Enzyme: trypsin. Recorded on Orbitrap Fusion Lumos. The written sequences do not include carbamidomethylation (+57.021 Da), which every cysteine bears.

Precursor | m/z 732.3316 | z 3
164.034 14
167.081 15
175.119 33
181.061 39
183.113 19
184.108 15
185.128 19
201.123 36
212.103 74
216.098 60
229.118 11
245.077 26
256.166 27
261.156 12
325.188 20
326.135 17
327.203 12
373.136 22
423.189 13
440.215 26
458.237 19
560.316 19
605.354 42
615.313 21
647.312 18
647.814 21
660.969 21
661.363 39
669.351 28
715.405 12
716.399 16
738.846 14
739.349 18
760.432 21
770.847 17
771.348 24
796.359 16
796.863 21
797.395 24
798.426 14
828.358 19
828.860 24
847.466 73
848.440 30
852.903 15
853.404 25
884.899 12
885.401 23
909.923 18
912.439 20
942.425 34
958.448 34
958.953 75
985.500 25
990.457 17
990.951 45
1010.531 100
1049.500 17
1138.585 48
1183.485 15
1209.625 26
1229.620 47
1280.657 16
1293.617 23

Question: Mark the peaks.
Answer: y1 at 175.119, y5 at 669.351, y7 at 912.439, y8 at 1049.500, y10 at 1293.617, y10²⁺ at 647.312, y12²⁺ at 770.847, y13²⁺ at 828.358, y14²⁺ at 884.899, y16²⁺ at 990.457, b2 at 216.098, y5-CH4SO at 605.354, y7-CH4SO at 848.440, y8-CH4SO at 985.500, y10-CH4SO at 1229.620, y10-CH4SO²⁺ at 615.313, y12-CH4SO²⁺ at 738.846, y13-CH4SO²⁺ at 796.359, y14-CH4SO²⁺ at 852.903, y16-CH4SO²⁺ at 958.448, y10²⁺ isotope at 647.814, y12-CH4SO²⁺ isotope at 739.349, y12²⁺ isotope at 771.348, y13-CH4SO²⁺ isotope at 796.863, y13²⁺ isotope at 828.860, y14-CH4SO²⁺ isotope at 853.404, y14²⁺ isotope at 885.401, y16-CH4SO²⁺ isotope at 958.953

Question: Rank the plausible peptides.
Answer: SQPNLDSCPFHDQPHLM[+15.9949]R, 0.99
Probably co-isolated: IAAAQYSVTGSAVAR (2+), giving b2 at 185.128, b3 at 256.166, b4 at 327.203, y6 at 560.316, y7 at 661.363, y8 at 760.432, y9 at 847.466, y10 at 1010.531, y11 at 1138.585, y12 at 1209.625, y13 at 1280.657